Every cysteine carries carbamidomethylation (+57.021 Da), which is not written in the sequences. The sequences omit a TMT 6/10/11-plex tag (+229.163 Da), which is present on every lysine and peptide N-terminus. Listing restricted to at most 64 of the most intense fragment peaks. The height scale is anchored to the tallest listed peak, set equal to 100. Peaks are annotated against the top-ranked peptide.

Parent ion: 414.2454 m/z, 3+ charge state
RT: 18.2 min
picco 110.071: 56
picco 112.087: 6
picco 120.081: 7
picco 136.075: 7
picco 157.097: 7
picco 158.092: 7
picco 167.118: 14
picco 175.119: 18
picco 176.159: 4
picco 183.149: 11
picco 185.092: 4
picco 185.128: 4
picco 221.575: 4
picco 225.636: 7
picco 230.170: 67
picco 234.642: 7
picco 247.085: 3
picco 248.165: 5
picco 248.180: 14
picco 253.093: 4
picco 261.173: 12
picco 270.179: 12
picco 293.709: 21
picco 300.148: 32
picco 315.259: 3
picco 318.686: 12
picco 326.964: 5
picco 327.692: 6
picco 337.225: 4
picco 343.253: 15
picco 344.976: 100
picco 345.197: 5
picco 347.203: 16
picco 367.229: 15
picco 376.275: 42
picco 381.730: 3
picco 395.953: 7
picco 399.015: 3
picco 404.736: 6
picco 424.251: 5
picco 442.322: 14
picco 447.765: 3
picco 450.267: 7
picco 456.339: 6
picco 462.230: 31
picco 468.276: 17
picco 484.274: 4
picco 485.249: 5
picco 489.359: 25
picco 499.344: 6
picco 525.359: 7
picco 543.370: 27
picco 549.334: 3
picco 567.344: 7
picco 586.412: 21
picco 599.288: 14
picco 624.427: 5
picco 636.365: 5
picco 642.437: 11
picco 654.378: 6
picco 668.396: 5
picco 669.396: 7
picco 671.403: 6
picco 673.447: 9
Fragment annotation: 175.119 [y1], 347.203 [y3], 462.230 [y4], 599.288 [y5], 300.148 [y5++], 343.253 [b1], 442.322 [b2], 543.370 [b3], 642.437 [b4], 447.765 [b6++], 158.092 [y1-NH3], 525.359 [b3-H2O], 624.427 [b4-H2O], 315.259 [a1], 110.071 [H immonium], 112.087 [R-NH3 immonium], 230.170 [tag ion]
Plausible peptides:
#1 LVTVHDATR (0.99)
Mods: only the fixed ones
Chemical formula: C51[13C]4H94N15[15N]O16
Theoretical neutral mass: 1239.7138 Da
Mass error: +0.4 ppm
Backbone bonds with an ion: 7 of 8
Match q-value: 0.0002
Order taken from the database: A7-T8
Probable second peptide in the scan: HTVSPLK, charge 3, m/z 413.93; its peaks: 376.275 [y1], 468.276 [b2], 489.359 [y2], 567.344 [b3], 586.412 [y3], 654.378 [b4], 673.447 [y4]

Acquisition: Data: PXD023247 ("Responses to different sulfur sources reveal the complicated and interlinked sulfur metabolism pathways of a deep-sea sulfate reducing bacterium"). Sample origin: Oceanidesulfovibrio marinus. Recorded for this sample: run type: fraction series; strain: CS1; material: cells. The digestion used trypsin. Spectra were acquired by HCD fragmentation; the instrument was Q Exactive Plus.